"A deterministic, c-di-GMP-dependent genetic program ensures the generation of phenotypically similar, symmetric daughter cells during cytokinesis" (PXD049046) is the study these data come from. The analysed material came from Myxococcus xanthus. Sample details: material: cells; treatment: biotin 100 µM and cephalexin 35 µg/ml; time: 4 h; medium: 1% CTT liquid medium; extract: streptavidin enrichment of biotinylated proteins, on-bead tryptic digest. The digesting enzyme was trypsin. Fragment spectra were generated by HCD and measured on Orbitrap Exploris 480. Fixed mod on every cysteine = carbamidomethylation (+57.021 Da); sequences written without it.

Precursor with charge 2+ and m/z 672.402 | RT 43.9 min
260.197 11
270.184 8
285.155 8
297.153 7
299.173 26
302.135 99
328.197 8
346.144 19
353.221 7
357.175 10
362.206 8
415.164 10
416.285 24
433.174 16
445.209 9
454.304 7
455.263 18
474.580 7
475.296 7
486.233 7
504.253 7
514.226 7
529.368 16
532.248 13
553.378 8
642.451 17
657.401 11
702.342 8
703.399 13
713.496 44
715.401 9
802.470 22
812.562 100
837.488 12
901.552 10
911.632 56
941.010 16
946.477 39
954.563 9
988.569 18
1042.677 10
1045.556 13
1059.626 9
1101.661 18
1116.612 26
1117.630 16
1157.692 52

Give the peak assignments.
260.197 [y2]; 416.285 [y4]; 529.368 [y5]; 642.451 [y6]; 713.496 [y7]; 812.562 [y8]; 911.632 [y9]; 1042.677 [y10]; 1157.692 [y11]; 302.135 [b3]; 433.174 [b4]; 532.248 [b5]; 702.342 [b7]; 415.164 [b4-H2O]; 514.226 [b5-H2O]; 270.184 [int. VVA]; 346.144 [int. VDM]; 445.209 [int. VDMV]

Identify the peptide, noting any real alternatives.
  SVDMVVALLGVLK: 99%

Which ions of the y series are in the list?
y2, y4, y5, y6, y7, y8, y9, y10 and y11.

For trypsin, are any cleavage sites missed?
There are none.

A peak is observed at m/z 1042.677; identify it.
The peak at m/z 1042.677 is the ion y10, which here means the last 10 residues (MVVALLGVLK), charge 1+.